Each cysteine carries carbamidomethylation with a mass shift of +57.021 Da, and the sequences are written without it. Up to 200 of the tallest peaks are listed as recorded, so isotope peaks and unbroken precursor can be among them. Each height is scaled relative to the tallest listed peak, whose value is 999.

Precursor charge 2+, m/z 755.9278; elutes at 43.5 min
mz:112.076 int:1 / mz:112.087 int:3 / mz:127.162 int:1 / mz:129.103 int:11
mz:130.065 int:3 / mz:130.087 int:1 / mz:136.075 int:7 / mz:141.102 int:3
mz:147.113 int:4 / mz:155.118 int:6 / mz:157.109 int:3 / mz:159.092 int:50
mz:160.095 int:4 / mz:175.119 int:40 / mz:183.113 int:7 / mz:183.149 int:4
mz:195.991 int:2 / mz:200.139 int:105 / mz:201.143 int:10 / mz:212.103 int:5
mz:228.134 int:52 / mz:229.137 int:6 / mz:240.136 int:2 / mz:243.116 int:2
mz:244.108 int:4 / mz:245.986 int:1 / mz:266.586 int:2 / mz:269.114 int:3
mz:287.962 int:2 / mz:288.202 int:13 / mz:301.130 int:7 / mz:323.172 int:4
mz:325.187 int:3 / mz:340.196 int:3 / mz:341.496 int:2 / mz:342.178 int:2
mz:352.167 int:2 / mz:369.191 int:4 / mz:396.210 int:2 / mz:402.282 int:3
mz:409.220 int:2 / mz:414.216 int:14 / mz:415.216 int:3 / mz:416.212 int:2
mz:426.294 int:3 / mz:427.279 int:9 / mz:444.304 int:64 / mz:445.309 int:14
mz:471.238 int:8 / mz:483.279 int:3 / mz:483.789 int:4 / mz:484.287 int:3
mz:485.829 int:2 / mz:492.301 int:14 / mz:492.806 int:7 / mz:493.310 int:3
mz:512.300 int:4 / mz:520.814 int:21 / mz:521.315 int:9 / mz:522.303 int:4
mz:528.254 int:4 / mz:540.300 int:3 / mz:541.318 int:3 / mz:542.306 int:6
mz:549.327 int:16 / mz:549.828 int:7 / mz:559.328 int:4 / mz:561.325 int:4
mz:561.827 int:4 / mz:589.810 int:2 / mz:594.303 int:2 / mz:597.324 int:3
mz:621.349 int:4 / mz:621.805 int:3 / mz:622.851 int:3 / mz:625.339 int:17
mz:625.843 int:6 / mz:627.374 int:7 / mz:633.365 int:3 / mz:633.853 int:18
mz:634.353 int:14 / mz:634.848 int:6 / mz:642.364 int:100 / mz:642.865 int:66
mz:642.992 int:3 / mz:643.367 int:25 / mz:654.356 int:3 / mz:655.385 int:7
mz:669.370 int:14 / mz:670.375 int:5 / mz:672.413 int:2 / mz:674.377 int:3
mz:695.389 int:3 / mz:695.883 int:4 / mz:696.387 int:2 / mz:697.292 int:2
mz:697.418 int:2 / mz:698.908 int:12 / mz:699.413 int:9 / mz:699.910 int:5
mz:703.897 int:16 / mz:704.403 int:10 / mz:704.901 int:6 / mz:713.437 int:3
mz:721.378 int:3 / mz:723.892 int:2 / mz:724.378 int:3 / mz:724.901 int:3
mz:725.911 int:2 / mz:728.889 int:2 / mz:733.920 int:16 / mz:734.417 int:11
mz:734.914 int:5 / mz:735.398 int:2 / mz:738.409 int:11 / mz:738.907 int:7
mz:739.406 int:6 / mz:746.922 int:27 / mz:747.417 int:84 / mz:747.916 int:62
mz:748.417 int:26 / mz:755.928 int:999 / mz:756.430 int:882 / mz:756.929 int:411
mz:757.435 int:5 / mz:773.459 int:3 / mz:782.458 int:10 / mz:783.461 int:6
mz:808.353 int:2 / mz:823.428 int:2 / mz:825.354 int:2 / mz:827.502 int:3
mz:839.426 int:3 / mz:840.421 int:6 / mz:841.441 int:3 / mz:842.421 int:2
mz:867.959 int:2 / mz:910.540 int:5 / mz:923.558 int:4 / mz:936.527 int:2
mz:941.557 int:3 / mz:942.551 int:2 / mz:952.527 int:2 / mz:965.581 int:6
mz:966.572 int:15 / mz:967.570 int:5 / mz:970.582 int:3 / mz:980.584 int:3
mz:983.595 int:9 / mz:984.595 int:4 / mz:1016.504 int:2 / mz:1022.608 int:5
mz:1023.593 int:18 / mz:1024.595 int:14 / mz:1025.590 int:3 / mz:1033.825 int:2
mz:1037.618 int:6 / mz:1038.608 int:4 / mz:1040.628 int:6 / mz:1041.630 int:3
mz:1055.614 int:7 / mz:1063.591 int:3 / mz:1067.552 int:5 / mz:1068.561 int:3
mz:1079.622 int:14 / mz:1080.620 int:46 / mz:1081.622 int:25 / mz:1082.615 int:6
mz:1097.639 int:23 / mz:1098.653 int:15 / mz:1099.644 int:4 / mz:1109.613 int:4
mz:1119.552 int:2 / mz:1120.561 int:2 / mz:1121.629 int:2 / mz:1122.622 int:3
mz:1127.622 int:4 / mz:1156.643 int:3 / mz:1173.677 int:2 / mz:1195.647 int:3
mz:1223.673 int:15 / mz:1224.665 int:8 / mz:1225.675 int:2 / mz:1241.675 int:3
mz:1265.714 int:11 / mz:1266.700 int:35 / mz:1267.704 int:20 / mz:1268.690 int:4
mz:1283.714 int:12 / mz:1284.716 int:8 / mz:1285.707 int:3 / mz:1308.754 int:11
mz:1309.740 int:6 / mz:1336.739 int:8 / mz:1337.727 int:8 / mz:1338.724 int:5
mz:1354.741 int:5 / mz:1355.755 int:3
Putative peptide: NIWGGPITLDRIR, 99%
Formula: C68H111N21O18
Calculated monoisotopic mass: 1509.8416 Da
Share of listed intensity explained: 88%
Cleavages seen: 11 of 12
Measured neutral mass: 1509.841 Da
Order taken from the database: P6-I7
Peak labels: 755.928 = precursor 2+; 756.430 = precursor 2+ 13C; 756.929 = precursor 2+ 13C2; 200.139 = a(2); 642.364 = y(11) 2+; 747.417 = precursor-NH3 2+; 642.865 = y(11) 2+ 13C; 444.304 = y(3); 747.916 = precursor-NH3 2+ 13C; 228.134 = b(2); 159.092 = W immonium; 1080.620 = y(10)-NH3; 175.119 = y(1); 1266.700 = y(11)-NH3; 746.922 = precursor-H2O 2+; 748.417 = precursor-NH3 2+ 13C2; 643.367 = y(11) 2+ 13C2; 1081.622 = y(10)-NH3 13C; 1097.639 = y(10); 520.814 = y(9) 2+; 1267.704 = y(11)-NH3 13C; 633.853 = y(11)-NH3 2+; 1023.593 = y(9)-NH3; 549.327 = y(10) 2+; 1223.673 = b(11); 966.572 = y(8)-NH3; 634.353 = y(11)-NH3 2+ 13C; 1079.622 = y(10)-H2O; 445.309 = y(3) 13C; 414.216 = b(3); 492.301 = y(8) 2+; 1024.595 = y(9)-NH3 13C; 288.202 = y(2); 1283.714 = y(11); 698.908 = y(12) 2+; 1265.714 = y(11)-H2O; 201.143 = a(2) 13C; 521.315 = y(9) 2+ 13C; 699.413 = y(12) 2+ 13C; 983.595 = y(8); 427.279 = y(3)-NH3; 1284.716 = y(11) 13C; 471.238 = b(4); 1336.739 = b(12); 1224.665 = b(11) 13C; 301.130 = int(WGG); 549.828 = y(10) 2+ 13C; 655.385 = y(5)-NH3; 492.806 = y(8) 2+ 13C; 542.306 = y(4)-NH3; 229.137 = b(2) 13C; 965.581 = y(8)-H2O; 1040.628 = y(9); 967.570 = y(8)-NH3 13C; 212.103 = int(GGP); 1067.552 = b(10); 699.910 = y(12) 2+ 13C2; 757.435 = precursor 2+ 13C3; 1022.608 = y(9)-H2O; 512.300 = y(9)-NH3 2+; 160.095 = W immonium 13C; 559.328 = y(4); 984.595 = y(8) 13C; 483.789 = y(8)-NH3 2+; 244.108 = int(WG); 528.254 = b(5); 773.459 = y(6); 541.318 = y(4)-H2O; 484.287 = y(8)-NH3 2+ 13C; 633.365 = y(11)-H2O 2+; 426.294 = y(3)-H2O; 1041.630 = y(9) 13C; 1068.561 = b(10) 13C; 112.087 = R-NH3 immonium; 721.378 = b(7)-NH3; 415.216 = b(3) 13C; 1025.590 = y(9)-NH3 13C2; 540.300 = int(PITLD); 325.187 = int(GGPI); 839.426 = b(8); 493.310 = y(8) 2+ 13C2; 157.109 = y(1)-H2O; 672.413 = y(5); 952.527 = b(9); 1225.675 = b(11) 13C2; 396.210 = b(3)-H2O

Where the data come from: The fragments were produced by HCD. These are synthetic peptides, not a digest.